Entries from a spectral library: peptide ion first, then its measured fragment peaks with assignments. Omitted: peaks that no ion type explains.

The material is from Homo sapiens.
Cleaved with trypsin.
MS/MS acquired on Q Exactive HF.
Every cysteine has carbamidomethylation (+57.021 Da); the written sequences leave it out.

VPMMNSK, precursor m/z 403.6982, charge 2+
70.066[627] (imm P) / 72.081[846] (imm V) / 84.081[78] (imm K-NH3) / 104.053[36] (imm M) / 129.102[147] (y1-H2O) / 130.086[36] (y1-NH3) / 147.113[102] (y1) / 169.133[185] (a2) /
197.129[88] (b2) / 201.105[195] (int. PM-CO) / 229.100[123] (int. PM) / 234.145[75] (y2) / 348.188[131] (y3) / 354.164[999] (y6^2) / 474.185[21] (int. PMMN) / 479.228[357] (y4) /
610.268[320] (y5) / 707.324[124] (y6)
Estimated confidence: 0.99